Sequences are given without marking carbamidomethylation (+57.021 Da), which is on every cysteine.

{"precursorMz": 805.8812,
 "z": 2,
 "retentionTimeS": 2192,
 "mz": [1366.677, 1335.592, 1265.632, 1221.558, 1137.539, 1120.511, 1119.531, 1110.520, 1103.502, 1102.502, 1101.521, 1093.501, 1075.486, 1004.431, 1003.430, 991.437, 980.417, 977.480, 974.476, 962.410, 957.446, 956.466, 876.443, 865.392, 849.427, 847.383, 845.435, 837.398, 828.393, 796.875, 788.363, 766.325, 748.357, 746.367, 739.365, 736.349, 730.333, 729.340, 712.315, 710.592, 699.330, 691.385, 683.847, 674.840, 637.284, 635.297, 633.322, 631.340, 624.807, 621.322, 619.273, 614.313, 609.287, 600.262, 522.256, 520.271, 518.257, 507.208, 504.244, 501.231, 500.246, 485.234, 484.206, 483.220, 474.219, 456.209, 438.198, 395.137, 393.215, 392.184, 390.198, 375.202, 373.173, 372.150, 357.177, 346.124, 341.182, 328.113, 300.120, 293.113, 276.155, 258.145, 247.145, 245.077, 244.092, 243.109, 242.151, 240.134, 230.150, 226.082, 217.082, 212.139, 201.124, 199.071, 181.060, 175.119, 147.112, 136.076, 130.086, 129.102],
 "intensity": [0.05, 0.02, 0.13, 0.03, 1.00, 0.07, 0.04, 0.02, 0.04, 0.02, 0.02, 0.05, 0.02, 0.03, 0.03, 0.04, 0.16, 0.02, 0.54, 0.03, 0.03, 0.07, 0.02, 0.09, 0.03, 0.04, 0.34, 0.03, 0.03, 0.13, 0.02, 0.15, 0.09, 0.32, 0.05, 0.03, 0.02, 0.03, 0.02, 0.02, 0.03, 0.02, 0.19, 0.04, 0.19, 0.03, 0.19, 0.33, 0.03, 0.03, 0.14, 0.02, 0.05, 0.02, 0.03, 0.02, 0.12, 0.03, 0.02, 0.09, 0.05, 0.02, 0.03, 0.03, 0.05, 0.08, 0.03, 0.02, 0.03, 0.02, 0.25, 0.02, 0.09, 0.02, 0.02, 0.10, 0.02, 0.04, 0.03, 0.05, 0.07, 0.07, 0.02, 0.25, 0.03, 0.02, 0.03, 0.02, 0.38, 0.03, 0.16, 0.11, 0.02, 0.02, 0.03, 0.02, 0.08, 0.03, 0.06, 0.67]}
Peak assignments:
147.11 y1 +K
276.16 y2 +E
390.20 y3 +N
518.26 y4 +Q
631.34 y5 +L
746.37 y6 +D
845.44 y7 +V
974.48 y8 +E
1137.54 y9 +Y
1265.63 y10 +K
633.32 y10^2
1366.68 y11 +T
683.85 y11^2
245.08 b2 +DE
346.12 b3 +T
474.22 b4 +K
637.28 b5 +Y
766.33 b6 +E
865.39 b7 +V
980.42 b8 +D
1093.50 b9 +L
1221.56 b10 +Q
1335.59 b11 +N
129.10 y1-18
130.09 y1-17
258.15 y2-18
373.17 y3-17
500.25 y4-18
501.23 y4-17
614.31 y5-17
729.34 y6-17
956.47 y8-18
957.45 y8-17
1119.53 y9-18
1120.51 y9-17
624.81 y10-17^2
674.84 y11-18^2
739.37 y12-18^2
328.11 b3-18
456.21 b4-18
619.27 b5-18
847.38 b7-18
962.41 b8-18
1075.49 b9-18
217.08 a2
609.29 a5
837.40 a7
796.88 parent-18^2
212.14 int TK-18
226.08 int NE-18
230.15 int TK
242.15 int LQ
243.11 int QN
244.09 int NE
293.11 int YE
357.18 int DLQ
372.15 int QNE
375.20 int TKY-18
392.18 int YEV
393.22 int TKY
485.23 int LQNE
507.21 int YEVD
522.26 int ETKY
136.08 imm. Y
Candidates, best first:
1. DETKYEVDLQNEK (near certain, 99%)
Mods: none; Elemental formula: C68H107N17O28; Theoretical neutral mass: 1609.7471 Da; Precursor error: +0.4 ppm; Explained intensity: 89%; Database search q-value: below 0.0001; Source protein: Uncharacterized protein (KIW84_064008, A0A9D4WBJ9); Location: 108-120; Precursor neutral mass: 1609.748 Da; Order not shown by the fragments: D1-E2

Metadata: Organism: Lathyrus oleraceus. Conditions of this sample: material: chloroplast membrane fraction; extract: sucrose gradient membrane fraction, in-gel tryptic digest. Peptides were generated by digestion with trypsin. The spectra were recorded on Orbitrap Eclipse.